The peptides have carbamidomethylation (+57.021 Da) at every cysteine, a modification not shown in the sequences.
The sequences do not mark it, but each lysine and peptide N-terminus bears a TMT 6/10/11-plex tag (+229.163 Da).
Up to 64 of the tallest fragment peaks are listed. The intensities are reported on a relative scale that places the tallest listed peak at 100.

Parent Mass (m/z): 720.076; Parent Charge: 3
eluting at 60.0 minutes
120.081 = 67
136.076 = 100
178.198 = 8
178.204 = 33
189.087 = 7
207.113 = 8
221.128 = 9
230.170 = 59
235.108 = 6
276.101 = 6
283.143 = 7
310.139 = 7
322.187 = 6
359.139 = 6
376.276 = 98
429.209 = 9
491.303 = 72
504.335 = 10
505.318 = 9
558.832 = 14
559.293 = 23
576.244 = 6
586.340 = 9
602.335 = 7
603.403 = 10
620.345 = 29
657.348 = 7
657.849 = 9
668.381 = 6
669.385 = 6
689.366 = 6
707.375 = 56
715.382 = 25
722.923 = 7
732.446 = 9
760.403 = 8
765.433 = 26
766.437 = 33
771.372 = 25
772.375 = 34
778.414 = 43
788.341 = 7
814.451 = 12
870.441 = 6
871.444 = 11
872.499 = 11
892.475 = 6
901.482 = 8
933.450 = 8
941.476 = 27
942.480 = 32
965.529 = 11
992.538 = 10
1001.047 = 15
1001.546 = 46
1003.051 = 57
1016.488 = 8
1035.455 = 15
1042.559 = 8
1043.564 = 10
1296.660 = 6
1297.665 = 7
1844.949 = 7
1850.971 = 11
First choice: GEGIEVLDRDIEVQK
P(correct): 0.99
Mods: only the fixed ones | Elemental formula: C88[13C]8H162N22[15N]2O31 | Calculated monoisotopic mass: 2157.2047 Da | Bond coverage: 9 of 14 | Species: Mus musculus | Measured neutral mass: 2157.206 Da | Stretches of unproven order: G1-I4, L7-D8, R9-D10
Ions assigned: y1 376.276, y2 504.335, y3 603.403, y4 732.446, y7++ 558.832, b4 586.340, b5 715.382, b6 814.451, b8 1042.559, b10++ 657.348, b12++ 778.414, b10-NH3 1296.660, tag ion 230.170, b10++ iso1 657.849, b8 iso1 1043.564, b10-NH3 iso1 1297.665
Another precursor seems to contribute: DVDPDVAYSSIPYEK, 3+, precursor 719.38. Ions: y2 505.318, b3 559.293, y3 668.381, y4 765.433, b5 771.372, b6 870.441, b7 941.476

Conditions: Sample species: Mus musculus. Conditions of this sample: run type: fraction series; material: liver; genotype: Hlcs floxed; time: 24 h fasted; tmt mix: eGFP-injected control and iCre-injected Hlcs liver knockout; fraction: 17. The protease here was trypsin. Recorded with HCD fragmentation (instrument: Orbitrap Fusion Lumos).